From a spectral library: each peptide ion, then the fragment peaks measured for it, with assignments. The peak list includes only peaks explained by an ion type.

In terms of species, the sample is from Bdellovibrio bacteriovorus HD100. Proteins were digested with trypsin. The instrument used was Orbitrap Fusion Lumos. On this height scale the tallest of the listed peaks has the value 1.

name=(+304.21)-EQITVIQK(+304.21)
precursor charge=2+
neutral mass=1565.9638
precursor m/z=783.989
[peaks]
305.215 <0.50> = tag ion
406.260 <0.14> = a1
434.257 <0.85> = b1
451.320 <0.85> = y1
534.321 <0.12> = a2
562.313 <0.96> = b2
579.379 <0.80> = y2
647.408 <0.31> = a3
675.398 <0.73> = b3
692.464 <1.00> = y3
758.436 <0.19> = b4-H2O
776.445 <0.81> = b4
791.528 <0.19> = y4
857.508 <0.36> = b5-H2O
875.513 <0.83> = b5
892.579 <0.44> = y5
988.603 <0.55> = b6
1005.661 <0.15> = y6
1116.664 <0.23> = b7
ID confidence: 0.99

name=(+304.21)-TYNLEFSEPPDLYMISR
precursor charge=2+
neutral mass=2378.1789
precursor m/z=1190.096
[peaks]
310.139 <0.13> = int PPD
406.261 <0.53> = b1
569.326 <0.14> = b2
683.366 <0.44> = b3
768.455 <0.08> = a4
782.420 <0.90> = y6
796.453 <0.27> = b4
925.491 <0.42> = b5
1072.559 <0.21> = b6
1074.527 <0.24> = y9-NH3
1091.552 <1.00> = y9
1159.581 <0.17> = b7
1181.588 <0.19> = precursor-NH3++
1288.637 <0.26> = b8
1289.638 <0.30> = b8 iso1
1307.626 <0.13> = y11
1454.689 <0.14> = y12
1583.739 <0.10> = y13
1584.738 <0.15> = y13 iso1
ID confidence: 0.99

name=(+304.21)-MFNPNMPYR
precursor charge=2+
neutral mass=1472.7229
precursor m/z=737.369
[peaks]
305.214 <0.23> = tag ion
321.155 <0.17> = y2-NH3
343.142 <0.11> = int PNM
408.260 <0.23> = a1
418.208 <0.86> = y3-NH3
435.234 <0.52> = y3
436.256 <0.52> = b1
549.247 <0.19> = y4-NH3
555.326 <0.09> = a2
566.274 <0.24> = y4
583.323 <0.34> = b2
663.292 <0.19> = y5-NH3
669.372 <0.11> = a3
697.366 <1.00> = b3
728.855 <0.10> = precursor-NH3++
760.344 <0.34> = y6-NH3
777.369 <0.71> = y6
874.384 <0.23> = y7-NH3
880.467 <0.09> = a5
891.415 <0.29> = y7
908.459 <0.50> = b5
1011.501 <0.12> = a6
1038.481 <0.57> = y8
1039.497 <0.41> = b6
ID confidence: 0.99

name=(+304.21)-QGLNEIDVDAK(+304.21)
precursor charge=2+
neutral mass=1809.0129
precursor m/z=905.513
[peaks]
305.214 <0.22> = tag ion
405.279 <0.13> = a1
433.273 <0.51> = b1
451.320 <0.42> = y1
490.296 <0.22> = b2
522.357 <1.00> = y2
575.383 <0.20> = a3
603.377 <0.33> = b3
637.384 <0.43> = y3
689.423 <0.05> = a4
717.420 <0.30> = b4
736.451 <0.42> = y4
818.473 <0.11> = a5
846.462 <0.58> = b5
851.481 <0.47> = y5
896.507 <0.13> = precursor-H2O++
896.999 <0.21> = precursor-NH3++
931.551 <0.09> = a6
959.544 <0.32> = b6
964.566 <0.22> = y6
1057.551 <0.04> = b7-NH3
1074.574 <0.68> = b7
1093.604 <0.15> = y7
1173.646 <0.23> = b8
1207.656 <0.19> = y8
1288.670 <0.54> = b9
1320.734 <0.04> = y9
1359.714 <0.19> = b10
1377.750 <0.28> = y10
ID confidence: 0.99